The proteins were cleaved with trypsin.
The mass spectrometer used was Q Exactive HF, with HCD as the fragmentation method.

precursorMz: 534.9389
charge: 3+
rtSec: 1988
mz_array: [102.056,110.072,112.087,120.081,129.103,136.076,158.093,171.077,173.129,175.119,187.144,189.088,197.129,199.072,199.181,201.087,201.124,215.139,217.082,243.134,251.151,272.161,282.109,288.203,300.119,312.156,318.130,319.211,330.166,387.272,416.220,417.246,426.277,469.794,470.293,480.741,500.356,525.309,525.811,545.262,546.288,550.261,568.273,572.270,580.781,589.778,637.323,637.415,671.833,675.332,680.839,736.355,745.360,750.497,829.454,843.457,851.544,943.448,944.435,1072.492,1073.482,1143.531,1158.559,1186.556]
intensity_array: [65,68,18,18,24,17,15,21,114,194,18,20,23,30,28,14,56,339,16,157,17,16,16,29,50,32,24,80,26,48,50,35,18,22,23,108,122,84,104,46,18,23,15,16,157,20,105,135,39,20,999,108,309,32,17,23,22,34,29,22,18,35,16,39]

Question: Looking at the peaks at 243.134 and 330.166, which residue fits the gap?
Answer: The peaks are 87.032 apart, matching serine (S) with residue mass 87.032.

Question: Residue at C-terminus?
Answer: R = arginine.

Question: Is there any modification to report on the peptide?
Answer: No reportable modification.

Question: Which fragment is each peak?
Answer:
| m/z | ion |
|---|---|
| 175.119 | y1 |
| 417.246 | y3 |
| 546.288 | y4 |
| 675.332 | y5 |
| 416.220 | y6²⁺ |
| 480.741 | y7²⁺ |
| 545.262 | y8²⁺ |
| 580.781 | y9²⁺ |
| 637.323 | y10²⁺ |
| 680.839 | y11²⁺ |
| 745.360 | y12²⁺ |
| 243.134 | b2 |
| 330.166 | b3 |
| 1186.556 | b10 |
| 158.093 | y1-NH3 |
| 943.448 | y7-NH3 |
| 1072.492 | y8-NH3 |
| 1143.531 | y9-NH3 |
| 572.270 | y9-NH3²⁺ |
| 671.833 | y11-H2O²⁺ |
| 736.355 | y12-H2O²⁺ |
| 312.156 | b3-H2O |
| 215.139 | a2 |
| 1158.559 | a10 |
| 173.129 | SL-CO internal |
| 189.088 | ES-CO internal |
| 199.072 | ES-H2O internal |
| 201.087 | AE internal |
| 201.124 | SL internal |
| 217.082 | ES internal |
| 272.161 | SLA internal |
| 102.056 | immonium E |
| 112.087 | immonium R-NH3 |

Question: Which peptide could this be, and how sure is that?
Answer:
1. LESLAEEREELER, 0.99

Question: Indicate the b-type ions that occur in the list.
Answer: b2, b3 and b10.